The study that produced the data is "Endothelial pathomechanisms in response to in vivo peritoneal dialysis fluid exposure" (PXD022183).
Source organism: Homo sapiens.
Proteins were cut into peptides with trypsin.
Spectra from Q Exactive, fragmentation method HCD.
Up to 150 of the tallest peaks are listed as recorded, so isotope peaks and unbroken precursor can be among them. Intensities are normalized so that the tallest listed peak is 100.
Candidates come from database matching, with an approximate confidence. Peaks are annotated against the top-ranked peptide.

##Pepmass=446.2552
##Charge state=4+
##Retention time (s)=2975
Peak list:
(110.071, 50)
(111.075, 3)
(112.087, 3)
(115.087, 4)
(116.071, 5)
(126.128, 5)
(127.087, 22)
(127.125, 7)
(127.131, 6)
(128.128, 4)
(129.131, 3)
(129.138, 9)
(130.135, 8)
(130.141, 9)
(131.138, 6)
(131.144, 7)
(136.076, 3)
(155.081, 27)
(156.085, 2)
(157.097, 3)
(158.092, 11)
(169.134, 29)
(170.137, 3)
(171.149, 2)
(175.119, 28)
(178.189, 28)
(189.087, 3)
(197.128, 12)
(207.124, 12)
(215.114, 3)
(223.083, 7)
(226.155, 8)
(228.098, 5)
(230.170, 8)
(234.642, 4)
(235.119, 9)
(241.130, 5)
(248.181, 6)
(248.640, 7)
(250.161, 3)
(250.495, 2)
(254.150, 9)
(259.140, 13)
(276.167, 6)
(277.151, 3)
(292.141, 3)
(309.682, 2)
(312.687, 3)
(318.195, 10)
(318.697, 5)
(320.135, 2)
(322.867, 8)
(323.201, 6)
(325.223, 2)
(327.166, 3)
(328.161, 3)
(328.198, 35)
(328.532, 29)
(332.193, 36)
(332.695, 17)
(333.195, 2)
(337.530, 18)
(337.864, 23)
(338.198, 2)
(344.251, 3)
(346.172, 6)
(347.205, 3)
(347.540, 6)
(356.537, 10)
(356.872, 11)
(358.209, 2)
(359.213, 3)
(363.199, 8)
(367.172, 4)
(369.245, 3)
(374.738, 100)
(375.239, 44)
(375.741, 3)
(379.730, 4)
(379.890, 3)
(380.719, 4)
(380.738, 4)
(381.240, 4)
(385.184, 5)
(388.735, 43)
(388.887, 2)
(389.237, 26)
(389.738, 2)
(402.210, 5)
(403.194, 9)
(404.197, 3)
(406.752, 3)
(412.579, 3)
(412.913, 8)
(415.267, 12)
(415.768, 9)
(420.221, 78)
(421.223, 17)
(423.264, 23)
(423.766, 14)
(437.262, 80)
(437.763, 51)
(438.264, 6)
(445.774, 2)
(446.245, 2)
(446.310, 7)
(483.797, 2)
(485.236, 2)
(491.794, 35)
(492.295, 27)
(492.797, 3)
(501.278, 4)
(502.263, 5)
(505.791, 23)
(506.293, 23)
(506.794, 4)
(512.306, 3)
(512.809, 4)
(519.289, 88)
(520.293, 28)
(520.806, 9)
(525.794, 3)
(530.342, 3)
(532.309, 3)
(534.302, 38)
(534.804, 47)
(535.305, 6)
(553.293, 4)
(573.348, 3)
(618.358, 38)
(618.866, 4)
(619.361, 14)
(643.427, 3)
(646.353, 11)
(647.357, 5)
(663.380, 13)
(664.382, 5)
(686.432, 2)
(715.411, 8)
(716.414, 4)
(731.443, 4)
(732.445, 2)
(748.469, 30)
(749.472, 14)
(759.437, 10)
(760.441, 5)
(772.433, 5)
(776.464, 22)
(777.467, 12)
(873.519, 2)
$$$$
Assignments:
175.119	y1 +R
276.167	y2 +T
363.199	y3 +S
420.221	y4 +G
519.289	y5 +V
618.358	y6 +V
309.682	y6(2+)
715.411	y7 +P
358.209	y7(2+)
772.433	y8 +G
663.380	b3 +(tmt)-RYN
332.193	b3(2+)
776.464	b4 +I
388.735	b4(2+)
873.519	b5 +P
437.262	b5(2+)
505.791	b6(2+) +H
337.530	b6(3+)
534.302	b7(2+) +G
356.537	b7(3+)
388.887	b8(3+) +P
158.092	y1-NH3
259.140	y2-NH3
346.172	y3-NH3
402.210	y4-H2O
403.194	y4-NH3
501.278	y5-H2O
502.263	y5-NH3
532.309	b2-NH3
646.353	b3-NH3
759.437	b4-NH3
379.730	b4-H2O(2+)
525.794	b7-NH3(2+)
748.469	a4
127.087	int GP-CO
155.081	int GP
157.097	int VG
169.134	int PV-CO
189.087	int ST
197.128	int PV
207.124	int PH-CO
235.119	int PH
254.150	int GPV
292.141	int PHG
110.071	imm(H)
112.087	imm(R-NH3)
136.076	imm(Y)
230.170	tag ion
126.128	reporter
127.125	reporter
127.131	reporter
128.128	reporter
129.131	reporter
129.138	reporter
130.135	reporter
130.141	reporter
131.138	reporter
131.144	reporter
111.075	imm(H) 13C
156.085	int GP 13C
170.137	int PV-CO 13C
332.695	b3(2+) 13C
333.195	b3(2+) 13C2
337.864	b6(3+) 13C
338.198	b6(3+) 13C2
356.872	b7(3+) 13C
389.237	b4(2+) 13C
389.738	b4(2+) 13C2
404.197	y4-NH3 13C
421.223	y4 13C
437.763	b5(2+) 13C
438.264	b5(2+) 13C2
506.293	b6(2+) 13C
506.794	b6(2+) 13C2
520.293	y5 13C
534.804	b7(2+) 13C
535.305	b7(2+) 13C2
619.361	y6 13C
647.357	b3-NH3 13C
664.382	b3 13C
716.414	y7 13C
749.472	a4 13C
760.441	b4-NH3 13C
777.467	b4 13C
Putative IDs: {"(tmt)-RYNIPHGPVVGSTR": "99%"}
Modified residues: a TMT 6/10/11-plex tag on the N-terminus
Calculated mass: 1780.9899 Da
Share of listed intensity explained: 68%
Bonds covered: 11 of 13
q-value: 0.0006
Protein: Emerin (EMD, P50402)
Position in protein: 18-31
Protein's organism: Homo sapiens
Measured neutral mass: 1780.992 Da
Residues whose order the peaks leave open: R1-N3